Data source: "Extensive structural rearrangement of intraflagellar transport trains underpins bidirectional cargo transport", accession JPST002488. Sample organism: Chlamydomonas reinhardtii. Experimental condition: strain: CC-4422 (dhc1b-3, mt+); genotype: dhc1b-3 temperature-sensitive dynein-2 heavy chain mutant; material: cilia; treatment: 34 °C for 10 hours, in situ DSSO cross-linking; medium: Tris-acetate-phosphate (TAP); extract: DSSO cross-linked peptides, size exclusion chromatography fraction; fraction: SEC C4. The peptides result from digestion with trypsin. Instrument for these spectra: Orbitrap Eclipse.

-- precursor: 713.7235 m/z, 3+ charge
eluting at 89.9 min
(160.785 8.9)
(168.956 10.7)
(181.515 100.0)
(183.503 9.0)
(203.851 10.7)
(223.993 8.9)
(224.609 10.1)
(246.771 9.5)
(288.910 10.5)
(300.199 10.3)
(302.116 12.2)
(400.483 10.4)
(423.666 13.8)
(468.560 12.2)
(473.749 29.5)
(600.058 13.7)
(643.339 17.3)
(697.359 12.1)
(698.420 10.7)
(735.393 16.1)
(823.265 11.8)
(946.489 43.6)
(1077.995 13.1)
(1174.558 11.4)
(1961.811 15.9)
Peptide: LVELSLAQPELPNFWNIR
Reliability: 60%
Competing matches: none in contention
Observed mass: 2138.149 Da
Annotated peaks: 946.489 (y7), 473.749 (y7++), 643.339 (y10++), 735.393 (y5)